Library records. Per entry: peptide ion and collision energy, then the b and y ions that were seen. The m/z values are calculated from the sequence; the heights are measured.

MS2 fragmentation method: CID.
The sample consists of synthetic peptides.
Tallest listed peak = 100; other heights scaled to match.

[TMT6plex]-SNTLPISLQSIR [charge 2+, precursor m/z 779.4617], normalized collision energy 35
317.202 6 b1
375.235 3 y3
431.245 9 b2
503.294 3 y4
532.293 34 b3
616.378 5 y5
645.377 70 b4
703.410 11 y6
742.430 3 b5
816.494 4 y7
855.514 16 b6
913.547 100 y8
942.546 8 b7
1026.631 16 y9
1055.630 7 b8
1127.678 11 y10
1183.688 9 b9
1241.721 12 y11
1270.720 6 b10
1383.804 7 b11

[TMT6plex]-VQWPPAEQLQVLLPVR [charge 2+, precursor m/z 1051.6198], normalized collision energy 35
329.239 8 b1
371.240 4 y3
457.297 32 b2
484.324 3 y4
597.408 3 y5
643.377 32 b3
696.477 3 y6
730.435 14 y13^2+
740.429 3 b4
824.535 3 y7
908.519 5 b6
937.619 3 y8
1037.562 3 b7
1065.678 8 y9
1165.620 3 b8
1194.720 4 y10
1265.758 3 y11
1278.704 3 b9
1362.810 17 y12
1406.763 2 b10
1459.863 100 y13
1505.831 3 b11
1618.915 3 b12
1645.942 13 y14
1732.000 5 b13
1774.001 5 y15
1928.121 1 b15

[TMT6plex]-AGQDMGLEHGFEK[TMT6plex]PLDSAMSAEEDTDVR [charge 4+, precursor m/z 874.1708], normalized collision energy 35
274.187 21 y2
301.207 1 b1
486.287 2 b3
490.262 9 y4
576.745 1 y10^2+
584.785 12 b9^2+
601.314 31 b4
605.289 6 y5
612.264 1 y11^2+
613.295 12 b10^2+
620.322 21 b13^3+
652.673 1 b14^3+
655.780 1 y12^2+
686.829 7 b11^2+
690.368 10 b15^3+
728.710 64 b16^3+
732.355 6 b5
734.332 10 y6
751.351 15 b12^2+
757.721 8 b17^3+
769.836 1 y14^2+
776.041 9 y19^3+
781.400 13 b18^3+
789.376 16 b6
818.362 5 y15^2+
821.727 30 y20^3+
825.080 36 b19^3+
854.091 24 b20^3+
863.374 14 y7
864.741 8 y21^3+
902.460 14 b7
920.784 24 b22^3+
929.980 11 b13^2+
934.411 12 y8
963.798 17 b23^3+
965.123 44 y24^3+
978.506 2 b14^2+
996.991 11 y16^2+
1002.140 31 b24^3+
1003.465 10 y25^3+
1021.443 21 y9
1031.503 36 b8
1035.823 7 b25^3+
1046.151 2 y26^3+
1061.512 12 y17^2+
1065.159 3 y27^3+
1074.165 100 b26^3+
1092.562 15 b16^2+
1107.188 7 b27^3+
1135.046 17 y18^2+
1136.078 8 b17^2+
1152.484 10 y10
1163.557 53 y19^2+
1168.562 3 b9
1171.596 6 b18^2+
1223.521 6 y11
1225.583 1 b10
1232.087 19 y20^2+
1237.116 6 b19^2+
1280.632 1 b20^2+
1296.608 3 y21^2+
1310.553 25 y12
1316.151 1 b21^2+
1372.652 1 b11
1380.672 1 b22^2+
1425.580 3 y13
1501.694 2 b12
1635.717 4 y15

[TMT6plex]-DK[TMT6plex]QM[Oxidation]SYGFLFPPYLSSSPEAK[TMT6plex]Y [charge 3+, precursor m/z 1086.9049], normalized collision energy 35
345.197 2 b1
539.339 4 y2
610.376 2 y3
614.326 2 b6^2+
642.837 5 b7^2+
702.455 6 b2
716.371 19 b8^2+
735.888 2 y11^2+
772.913 50 b9^2+
784.414 100 y12^2+
836.472 16 y5
846.447 79 b10^2+
857.948 7 y13^2+
894.973 8 b11^2+
914.490 1 y14^2+
923.504 4 y6
988.024 2 y15^2+
1010.536 8 y7
1016.535 3 y16^2+
1025.031 6 b13^2+
1064.581 4 b5
1097.568 9 y8
1125.089 1 b15^2+
1168.605 1 b16^2+
1210.652 8 y9
1212.121 4 b17^2+
1227.644 1 b6
1373.715 3 y10
1431.734 2 b8
1457.759 3 y21^2+
1470.768 7 y11
1544.818 5 b9
1567.821 39 y12
1691.887 25 b10
1714.889 6 y13
1827.973 1 y14

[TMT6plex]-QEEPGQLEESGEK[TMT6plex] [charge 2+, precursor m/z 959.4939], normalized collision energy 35
358.229 12 b1
376.276 11 y1
487.271 28 b2
505.318 3 y2
562.340 10 y3
616.314 63 b3
649.372 25 y4
651.841 4 y10^2+
713.367 3 b4
770.388 5 b5
778.414 20 y5
898.447 17 b6
907.457 14 y6
1011.531 9 b7
1020.541 16 y7
1140.573 14 b8
1148.600 4 y8
1205.621 6 y9
1269.616 15 b9
1302.674 100 y10
1356.648 4 b10
1413.670 9 b11
1431.716 12 y11
1542.712 15 b12
1560.759 11 y12

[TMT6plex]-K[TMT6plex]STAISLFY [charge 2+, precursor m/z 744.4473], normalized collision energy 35
329.150 5 y2
423.776 10 b4^2+
480.318 21 b5^2+
523.834 62 b6^2+
580.376 100 b7^2+
587.428 2 b1
653.910 89 b8^2+
775.508 1 b3
846.545 5 b4
959.629 9 b5
1046.661 6 b6
1159.745 7 b7

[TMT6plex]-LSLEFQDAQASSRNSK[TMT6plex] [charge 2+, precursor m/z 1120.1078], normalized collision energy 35
343.254 4 b1
376.276 7 y1
430.286 7 b2
463.308 2 y2
543.370 4 b3
577.351 3 y3
589.328 9 y9^2+
646.841 2 y10^2+
672.413 19 b4
733.452 3 y4
784.405 10 y12^2+
819.481 9 b5
820.484 9 y5
831.936 3 b13^2+
848.926 2 y13^2+
888.958 2 b14^2+
905.468 4 y14^2+
907.516 10 y6
932.474 3 b15^2+
947.540 9 b6
948.984 8 y15^2+
978.553 10 y7
1062.567 96 b7
1106.612 5 y8
1133.604 5 b8
1177.649 100 y9
1261.663 10 b9
1292.676 10 y10
1332.700 5 b10
1419.732 5 b11
1420.734 8 y11
1567.803 18 y12
1662.865 3 b13
1696.845 8 y13
1776.908 3 b14
1809.929 2 y14
1863.940 5 b15
1896.961 9 y15

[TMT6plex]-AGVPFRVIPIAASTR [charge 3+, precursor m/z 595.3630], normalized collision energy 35
175.119 3 y1
276.167 1 y2
301.207 4 b1
309.682 2 y6^2+
358.229 14 b2
363.199 1 y3
414.751 5 y8^2+
429.263 67 b6^2+
434.236 5 y4
457.297 52 b3
478.798 16 b7^2+
505.273 16 y5
535.340 35 b8^2+
542.335 3 y10^2+
554.350 1 b4
583.866 6 b9^2+
615.870 1 y11^2+
618.357 6 y6
640.408 33 b10^2+
664.396 20 y12^2+
675.927 65 b11^2+
701.418 9 b5
711.445 62 b12^2+
713.930 5 y13^2+
715.410 100 y7
742.441 32 y14^2+
754.961 41 b13^2+
805.485 16 b14^2+
828.494 25 y8
927.562 28 y9
1069.672 4 b8

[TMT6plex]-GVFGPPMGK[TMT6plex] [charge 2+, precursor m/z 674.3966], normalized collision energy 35
287.192 29 b1
331.199 3 y4^2+
376.276 15 y1
379.725 7 y5^2+
386.260 51 b2
408.236 1 y6^2+
433.297 23 y2
531.304 1 y8^2+
533.328 59 b3
564.338 8 y3
590.350 87 b4
661.390 29 y4
687.403 8 b5
758.443 100 y5
815.465 85 y6
915.496 10 b7
962.533 73 y7
972.517 9 b8
1061.602 7 y8

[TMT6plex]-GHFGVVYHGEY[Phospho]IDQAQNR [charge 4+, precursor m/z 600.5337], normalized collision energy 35
175.119 2 y1
209.114 3 y3^2+
212.629 2 b2^2+
244.632 5 y4^2+
286.163 4 b3^2+
287.192 3 b1
289.162 11 y2
308.662 3 y5^2+
314.674 22 b4^2+
364.208 14 b5^2+
366.175 6 y6^2+
376.205 15 b8^3+
395.212 2 b9^3+
413.742 8 b6^2+
417.220 42 y3
422.717 2 y7^2+
424.251 30 b2
438.226 14 b10^3+
470.865 6 y11^3+
488.258 52 y4
495.274 4 b7^2+
519.236 62 b11^3+
544.232 6 y8^2+
556.931 16 b12^3+
558.242 9 y13^3+
563.803 29 b8^2+
571.319 18 b3
591.265 48 y14^3+
592.314 100 b9^2+
595.273 8 b13^3+
608.753 2 y9^2+
610.272 3 y15^3+
616.316 27 y5
628.340 22 b4
637.264 8 y10^2+
637.959 52 b14^3+
656.835 14 b10^2+
659.295 8 y16^3+
661.638 29 b15^3+
704.324 4 b16^3+
705.794 4 y11^2+
727.409 9 b5
731.343 30 y6
742.339 6 b17^3+
778.350 94 b11^2+
787.325 9 y12^2+
826.477 7 b6
834.892 52 b12^2+
836.859 20 y13^2+
844.427 5 y7
886.394 9 y14^2+
892.406 51 b13^2+
914.904 20 y15^2+
956.435 18 b14^2+
988.439 2 y16^2+
989.541 5 b7
991.954 5 b15^2+
1055.983 1 b16^2+
1056.968 5 y17^2+
1087.457 2 y8

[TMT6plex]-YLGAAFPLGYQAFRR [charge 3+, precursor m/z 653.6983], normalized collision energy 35
275.166 2 y4^2+
331.220 2 y2
339.196 2 y5^2+
393.234 26 b1
420.727 6 y6^2+
449.238 8 y7^2+
478.288 6 y3
505.780 1 y8^2+
506.318 15 b2
549.326 6 y4
554.307 26 y9^2+
563.339 11 b3
627.841 13 y10^2+
634.376 32 b4
663.359 4 y11^2+
677.384 9 y5
698.878 7 y12^2+
705.413 100 b5
727.389 54 y13^2+
783.931 74 y14^2+
840.448 4 y6
852.482 97 b6
892.988 92 b14^2+
897.469 7 y7
1010.553 3 y8
1062.619 4 b8
1107.606 7 y9
1119.640 7 b9
1282.703 2 b10
1410.762 1 b11
1628.867 1 b13

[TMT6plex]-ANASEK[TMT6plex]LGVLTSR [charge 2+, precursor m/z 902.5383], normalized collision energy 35
262.151 4 y2
301.207 15 b1
363.199 9 y3
373.232 3 y7^2+
415.250 41 b2
476.283 27 y4
486.287 21 b3
530.314 17 b6^2+
551.861 51 y8^2+
573.319 21 b4
575.351 7 y5
586.856 22 b7^2+
615.366 58 b8^2+
616.382 92 y9^2+
632.373 54 y6
659.898 10 y10^2+
664.901 39 b9^2+
695.417 35 y11^2+
702.362 62 b5
721.443 77 b10^2+
745.457 50 y7
752.438 51 y12^2+
771.966 50 b11^2+
815.482 80 b12^2+
1059.620 44 b6
1102.715 100 y8
1172.704 50 b7
1229.725 27 b8
1231.757 32 y9
1318.789 46 y10
1328.794 43 b9
1389.826 27 y11
1441.878 22 b10
1503.869 47 y12
1542.926 8 b11
1629.958 42 b12

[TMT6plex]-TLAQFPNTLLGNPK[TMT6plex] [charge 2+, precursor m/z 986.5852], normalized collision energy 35
331.218 7 b1
376.276 8 y1
444.302 16 b2
473.328 64 y2
515.339 24 b3
587.371 8 y3
643.398 66 b4
644.393 44 y4
665.390 1 y10^2+
757.477 21 y5
790.466 81 b5
821.480 2 y13^2+
870.561 10 y6
887.519 2 b6
971.609 6 y7
1001.562 5 b7
1085.652 6 y8
1102.609 11 b8
1182.704 100 y9
1215.693 15 b9
1328.778 27 b10
1329.773 45 y10
1385.799 8 b11
1457.831 12 y11
1499.842 44 b12
1528.869 12 y12
1596.895 1 b13
1641.953 6 y13

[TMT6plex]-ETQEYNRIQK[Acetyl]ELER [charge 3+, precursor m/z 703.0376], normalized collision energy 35
304.162 2 y2
358.701 2 y5^2+
359.213 16 b1
417.246 19 y3
460.260 5 b2
479.272 2 y7^2+
546.288 10 y4
557.322 4 y8^2+
575.788 18 b7^2+
588.319 14 b3
614.344 4 y9^2+
632.330 6 b8^2+
695.875 32 y10^2+
716.394 11 y5
717.362 39 b4
760.397 4 y11^2+
781.412 26 b10^2+
824.426 7 y12^2+
844.452 15 y6
845.934 100 b11^2+
874.950 30 y13^2+
880.425 9 b5
902.476 33 b12^2+
957.536 19 y7
966.997 91 b13^2+
994.468 5 b6
1391.712 2 b9